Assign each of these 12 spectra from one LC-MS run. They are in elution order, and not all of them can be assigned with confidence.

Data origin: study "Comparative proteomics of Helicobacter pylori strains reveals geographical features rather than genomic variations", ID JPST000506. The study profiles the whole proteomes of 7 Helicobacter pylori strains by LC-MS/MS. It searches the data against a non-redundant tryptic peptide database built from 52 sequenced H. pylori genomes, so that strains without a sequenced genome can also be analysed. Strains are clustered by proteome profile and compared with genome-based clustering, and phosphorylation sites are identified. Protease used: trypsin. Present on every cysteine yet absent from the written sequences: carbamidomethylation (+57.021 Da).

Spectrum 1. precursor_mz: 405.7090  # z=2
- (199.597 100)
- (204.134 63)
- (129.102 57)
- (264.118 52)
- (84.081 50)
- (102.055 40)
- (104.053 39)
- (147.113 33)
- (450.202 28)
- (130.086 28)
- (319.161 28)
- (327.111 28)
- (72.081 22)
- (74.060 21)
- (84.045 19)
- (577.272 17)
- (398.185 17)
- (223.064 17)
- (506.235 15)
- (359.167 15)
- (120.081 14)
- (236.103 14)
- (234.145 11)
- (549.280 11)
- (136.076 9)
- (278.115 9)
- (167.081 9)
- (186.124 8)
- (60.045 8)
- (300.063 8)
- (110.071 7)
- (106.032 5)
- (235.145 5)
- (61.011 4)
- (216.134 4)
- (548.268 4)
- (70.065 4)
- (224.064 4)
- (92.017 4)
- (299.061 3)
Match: RSDFASK, 70%
Labelled peaks: S immonium 60.045, K-NH3 immonium 84.081, F immonium 120.081, y(1)-H2O 129.102, y(1)-NH3 130.086, y(1) 147.113, y(2)-H2O 216.134, y(2) 234.145, b(3) 359.167, b(4) 506.235, a(5) 549.280, b(5) 577.272

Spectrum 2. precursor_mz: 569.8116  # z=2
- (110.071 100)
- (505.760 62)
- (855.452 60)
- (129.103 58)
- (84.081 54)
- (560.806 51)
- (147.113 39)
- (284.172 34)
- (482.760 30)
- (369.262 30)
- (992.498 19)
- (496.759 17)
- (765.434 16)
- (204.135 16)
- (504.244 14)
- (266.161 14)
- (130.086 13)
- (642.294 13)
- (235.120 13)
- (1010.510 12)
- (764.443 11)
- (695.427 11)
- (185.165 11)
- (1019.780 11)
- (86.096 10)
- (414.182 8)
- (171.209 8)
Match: VLRQPTCHK, 99%
Labelled peaks: K-NH3 immonium 84.081, L/I immonium 86.096, H immonium 110.071, y(1)-H2O 129.103, y(1)-NH3 130.086, y(1) 147.113, a(2) 185.165, y(2)-H2O 266.161, y(2) 284.172, b(3) 369.262, b(8)(2+) 496.759, parent-H2O(2+) 560.806, b(6) 695.427, b(7) 855.452

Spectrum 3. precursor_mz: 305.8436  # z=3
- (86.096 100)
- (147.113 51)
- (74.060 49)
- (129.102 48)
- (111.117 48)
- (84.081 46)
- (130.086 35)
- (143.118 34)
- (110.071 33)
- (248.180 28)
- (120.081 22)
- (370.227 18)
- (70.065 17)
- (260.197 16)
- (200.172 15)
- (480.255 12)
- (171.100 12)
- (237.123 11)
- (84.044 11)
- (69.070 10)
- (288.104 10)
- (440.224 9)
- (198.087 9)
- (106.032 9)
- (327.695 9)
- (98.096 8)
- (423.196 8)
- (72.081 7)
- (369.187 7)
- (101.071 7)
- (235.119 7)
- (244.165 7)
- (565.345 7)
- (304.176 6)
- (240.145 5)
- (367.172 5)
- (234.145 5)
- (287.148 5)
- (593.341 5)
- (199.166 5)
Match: unidentified

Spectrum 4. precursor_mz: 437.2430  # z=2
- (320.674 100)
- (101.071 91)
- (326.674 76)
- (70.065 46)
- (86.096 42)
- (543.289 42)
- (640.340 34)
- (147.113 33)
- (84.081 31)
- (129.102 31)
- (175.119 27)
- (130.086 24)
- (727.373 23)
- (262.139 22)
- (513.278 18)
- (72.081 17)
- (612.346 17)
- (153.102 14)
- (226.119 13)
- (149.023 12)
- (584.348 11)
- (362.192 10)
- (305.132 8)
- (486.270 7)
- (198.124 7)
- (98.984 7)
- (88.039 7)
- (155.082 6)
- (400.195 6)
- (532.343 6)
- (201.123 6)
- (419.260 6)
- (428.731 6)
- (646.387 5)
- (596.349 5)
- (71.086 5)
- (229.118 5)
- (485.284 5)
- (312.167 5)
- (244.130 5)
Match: NREIVDK, 70%
Labelled peaks: V immonium 72.081, K-NH3 immonium 84.081, L/I immonium 86.096, D immonium 88.039, y(1)-H2O 129.102, y(1)-NH3 130.086, y(1) 147.113, y(2)-H2O 244.130, y(2) 262.139, b(3) 400.195, parent-NH3(2+) 428.731, a(4) 485.284, b(4) 513.278, a(5) 584.348, b(5) 612.346, b(6) 727.373

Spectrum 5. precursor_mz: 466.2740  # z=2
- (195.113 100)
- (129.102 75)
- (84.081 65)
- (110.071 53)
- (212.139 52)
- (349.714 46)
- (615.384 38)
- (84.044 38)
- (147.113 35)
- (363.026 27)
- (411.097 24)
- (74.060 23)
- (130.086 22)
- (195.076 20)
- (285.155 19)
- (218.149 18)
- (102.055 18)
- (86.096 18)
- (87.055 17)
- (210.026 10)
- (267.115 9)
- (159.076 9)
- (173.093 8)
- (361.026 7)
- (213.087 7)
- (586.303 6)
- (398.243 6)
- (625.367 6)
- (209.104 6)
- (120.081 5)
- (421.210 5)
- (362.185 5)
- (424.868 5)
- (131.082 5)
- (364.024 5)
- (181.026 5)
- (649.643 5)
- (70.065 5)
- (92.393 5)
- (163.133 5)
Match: not identified

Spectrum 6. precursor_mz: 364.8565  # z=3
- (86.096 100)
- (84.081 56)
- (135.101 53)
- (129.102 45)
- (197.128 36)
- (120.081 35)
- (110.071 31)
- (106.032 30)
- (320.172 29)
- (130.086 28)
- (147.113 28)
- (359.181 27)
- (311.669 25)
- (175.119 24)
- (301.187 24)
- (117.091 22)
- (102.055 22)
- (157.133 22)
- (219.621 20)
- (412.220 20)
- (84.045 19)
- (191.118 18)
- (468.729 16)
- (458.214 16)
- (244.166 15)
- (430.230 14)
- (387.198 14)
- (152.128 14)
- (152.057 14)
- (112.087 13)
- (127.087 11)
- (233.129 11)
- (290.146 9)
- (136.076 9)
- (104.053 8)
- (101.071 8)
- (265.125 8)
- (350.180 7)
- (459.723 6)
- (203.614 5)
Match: RYPTERDR, 65%
Labelled peaks: E-H2O immonium 84.045, E immonium 102.055, R-NH3 immonium 112.087, Y immonium 136.076, y(1) 175.119, y(2) 290.146, b(2) 320.172, parent-NH3(3+) 359.181, y(6)(2+) 387.198, b(7)(2+) 459.723, y(7)(2+) 468.729

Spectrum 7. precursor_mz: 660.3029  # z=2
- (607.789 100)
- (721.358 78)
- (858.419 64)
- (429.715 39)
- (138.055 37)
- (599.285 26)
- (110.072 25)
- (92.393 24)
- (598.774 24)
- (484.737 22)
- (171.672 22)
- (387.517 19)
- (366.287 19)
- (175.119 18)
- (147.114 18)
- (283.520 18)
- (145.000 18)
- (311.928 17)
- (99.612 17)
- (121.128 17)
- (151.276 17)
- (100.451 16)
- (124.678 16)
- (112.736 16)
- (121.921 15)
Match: no confident match

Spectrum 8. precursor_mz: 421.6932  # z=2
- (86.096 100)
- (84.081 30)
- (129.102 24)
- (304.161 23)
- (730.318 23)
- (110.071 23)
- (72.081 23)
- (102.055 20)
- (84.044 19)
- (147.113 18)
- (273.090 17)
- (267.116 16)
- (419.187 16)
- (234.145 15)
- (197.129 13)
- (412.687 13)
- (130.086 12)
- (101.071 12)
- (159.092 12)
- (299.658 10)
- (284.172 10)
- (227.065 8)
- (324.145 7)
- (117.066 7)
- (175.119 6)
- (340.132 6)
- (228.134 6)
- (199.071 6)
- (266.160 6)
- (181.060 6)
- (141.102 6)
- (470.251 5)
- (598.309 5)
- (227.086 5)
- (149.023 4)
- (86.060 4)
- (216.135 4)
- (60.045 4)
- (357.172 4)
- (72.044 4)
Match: EDGAWHK, 90%
Labelled peaks: E-H2O immonium 84.044, K-NH3 immonium 84.081, a(1) 102.055, H immonium 110.071, y(1)-H2O 129.102, y(1)-NH3 130.086, y(1) 147.113, W immonium 159.092, b(2)-H2O 227.065, y(2)-H2O 266.160, y(2) 284.172, y(5)(2+) 299.658, y(6)(2+) 357.172, parent-H2O(2+) 412.687, y(3) 470.251, y(5) 598.309

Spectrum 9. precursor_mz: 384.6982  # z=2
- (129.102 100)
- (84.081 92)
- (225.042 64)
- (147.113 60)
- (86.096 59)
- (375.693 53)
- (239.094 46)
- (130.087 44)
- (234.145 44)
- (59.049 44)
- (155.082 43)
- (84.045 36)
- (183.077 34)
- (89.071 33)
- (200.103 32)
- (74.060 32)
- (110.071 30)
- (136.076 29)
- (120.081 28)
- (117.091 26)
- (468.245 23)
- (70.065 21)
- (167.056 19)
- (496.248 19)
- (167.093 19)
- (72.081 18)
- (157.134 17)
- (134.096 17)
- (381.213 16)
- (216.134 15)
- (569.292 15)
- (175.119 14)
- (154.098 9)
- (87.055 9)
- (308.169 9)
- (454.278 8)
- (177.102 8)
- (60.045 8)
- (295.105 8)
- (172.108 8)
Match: QATSFSK, 90%
Labelled peaks: S immonium 60.045, T immonium 74.060, Q-NH3 immonium 84.045, K-NH3 immonium 84.081, F immonium 120.081, y(1)-H2O 129.102, y(1)-NH3 130.087, y(1) 147.113, a(2) 172.108, b(2)-NH3 183.077, b(2) 200.103, y(2)-H2O 216.134, y(2) 234.145, parent-H2O(2+) 375.693, y(3) 381.213, y(4) 468.245, y(5) 569.292

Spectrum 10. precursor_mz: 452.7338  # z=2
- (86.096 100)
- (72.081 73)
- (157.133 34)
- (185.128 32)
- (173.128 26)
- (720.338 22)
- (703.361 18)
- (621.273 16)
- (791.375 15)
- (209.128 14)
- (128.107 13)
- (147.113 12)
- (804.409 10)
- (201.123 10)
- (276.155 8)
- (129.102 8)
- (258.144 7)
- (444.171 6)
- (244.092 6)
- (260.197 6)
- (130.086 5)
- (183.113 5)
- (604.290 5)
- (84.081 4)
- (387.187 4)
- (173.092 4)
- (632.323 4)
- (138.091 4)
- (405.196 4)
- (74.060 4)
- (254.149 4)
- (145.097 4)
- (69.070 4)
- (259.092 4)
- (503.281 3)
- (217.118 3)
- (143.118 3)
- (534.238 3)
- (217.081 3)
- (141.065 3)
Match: IAVSEEEK, 99%
Labelled peaks: V immonium 72.081, K-NH3 immonium 84.081, L/I immonium 86.096, y(1)-H2O 129.102, y(1)-NH3 130.086, y(1) 147.113, a(2) 157.133, b(2) 185.128, int(SE) 217.081, y(2)-H2O 258.144, int(EE) 259.092, y(2) 276.155, y(3)-H2O 387.187, y(3) 405.196, y(4) 534.238, y(5) 621.273, y(6) 720.338, y(7) 791.375

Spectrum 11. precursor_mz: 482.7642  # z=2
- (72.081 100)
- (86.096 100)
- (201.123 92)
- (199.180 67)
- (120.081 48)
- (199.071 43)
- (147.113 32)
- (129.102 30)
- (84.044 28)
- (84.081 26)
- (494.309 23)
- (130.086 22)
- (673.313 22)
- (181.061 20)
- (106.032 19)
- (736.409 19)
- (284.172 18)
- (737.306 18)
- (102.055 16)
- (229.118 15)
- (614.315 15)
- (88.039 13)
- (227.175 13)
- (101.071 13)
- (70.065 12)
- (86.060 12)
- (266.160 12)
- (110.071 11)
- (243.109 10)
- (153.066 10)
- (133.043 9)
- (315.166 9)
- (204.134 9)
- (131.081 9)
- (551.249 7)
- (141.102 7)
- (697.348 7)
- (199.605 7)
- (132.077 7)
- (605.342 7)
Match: DINQPIHK, 75%
Labelled peaks: P immonium 70.065, Q-NH3 immonium 84.044, K-NH3 immonium 84.081, L/I immonium 86.096, a(1) 88.039, Q immonium 101.071, H immonium 110.071, y(1)-H2O 129.102, y(1)-NH3 130.086, y(1) 147.113, a(2) 201.123, b(2) 229.118, y(2)-H2O 266.160, y(2) 284.172, a(3) 315.166, y(4) 494.309, b(5)-NH3 551.249, y(5)-NH3 605.342, y(6) 736.409

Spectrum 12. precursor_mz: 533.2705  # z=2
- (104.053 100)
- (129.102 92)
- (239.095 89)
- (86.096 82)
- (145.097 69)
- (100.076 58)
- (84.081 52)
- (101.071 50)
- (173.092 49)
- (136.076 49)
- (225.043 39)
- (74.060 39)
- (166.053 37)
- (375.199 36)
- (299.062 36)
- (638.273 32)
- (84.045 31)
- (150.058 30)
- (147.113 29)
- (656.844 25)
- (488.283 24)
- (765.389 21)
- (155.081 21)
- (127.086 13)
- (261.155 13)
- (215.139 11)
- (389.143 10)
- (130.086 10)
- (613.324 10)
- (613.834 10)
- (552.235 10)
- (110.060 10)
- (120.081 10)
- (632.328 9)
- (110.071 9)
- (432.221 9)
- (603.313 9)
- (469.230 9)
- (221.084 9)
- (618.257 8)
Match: ATQNYLNNK, 95%
Labelled peaks: T immonium 74.060, Q-NH3 immonium 84.045, K-NH3 immonium 84.081, L/I immonium 86.096, Q immonium 101.071, y(1)-H2O 129.102, y(1)-NH3 130.086, Y immonium 136.076, a(2) 145.097, y(1) 147.113, b(2)-H2O 155.081, b(2) 173.092, y(2) 261.155, y(3) 375.199, y(4) 488.283, y(6) 765.389